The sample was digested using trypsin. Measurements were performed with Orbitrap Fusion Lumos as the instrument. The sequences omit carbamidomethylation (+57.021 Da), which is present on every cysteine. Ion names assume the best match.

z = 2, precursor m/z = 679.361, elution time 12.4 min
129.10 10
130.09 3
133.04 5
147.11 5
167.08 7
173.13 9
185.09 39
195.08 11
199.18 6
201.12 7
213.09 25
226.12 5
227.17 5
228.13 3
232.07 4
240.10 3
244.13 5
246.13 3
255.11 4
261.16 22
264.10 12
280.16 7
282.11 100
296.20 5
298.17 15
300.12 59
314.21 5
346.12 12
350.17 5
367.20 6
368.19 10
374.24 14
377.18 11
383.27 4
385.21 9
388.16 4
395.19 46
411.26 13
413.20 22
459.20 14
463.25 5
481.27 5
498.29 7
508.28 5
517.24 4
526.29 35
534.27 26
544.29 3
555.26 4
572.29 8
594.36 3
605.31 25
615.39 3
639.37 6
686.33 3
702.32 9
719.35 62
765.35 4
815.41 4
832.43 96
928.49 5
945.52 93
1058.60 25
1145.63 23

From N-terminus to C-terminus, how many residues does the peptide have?
12 residues in total.

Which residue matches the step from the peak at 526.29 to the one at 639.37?
The spacing of 113.08 matches leucine or isoleucine (L/I), whose residue mass is 113.08.

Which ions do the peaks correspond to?
y_1-H2O 129.10, y_1-NH3 130.09, imm C(cam) 133.04, y_1 147.11, int. SL-CO 173.13, a_2 185.09, b_2-H2O 195.08, int. LL-CO 199.18, int. SL 201.12, b_2 213.09, int. LL 227.17, int. IN 228.13, int. AC 232.07, y_2-NH3 244.13, y_2 261.16, int. PSL-H2O 280.16, b_3-H2O 282.11, int. SLL-H2O 296.20, int. PSL 298.17, b_3 300.12, int. SLL 314.21, int. NAC 346.12, y_3 374.24, a_4 385.21, int. CLN 388.16, b_4-H2O 395.19, int. PSLL 411.26, b_4 413.20, int. INAC 459.20, a_5 498.29, b_5-H2O 508.28, y_4-NH3 517.24, b_5 526.29, y_4 534.27, y_5 605.31, b_6 639.37, y_6-NH3 702.32, y_6 719.35, y_7-NH3 815.41, y_7 832.43, y_8-NH3 928.49, y_8 945.52, y_9 1058.60, y_10 1145.63

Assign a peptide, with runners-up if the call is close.
DPSLLINACLNK, 99%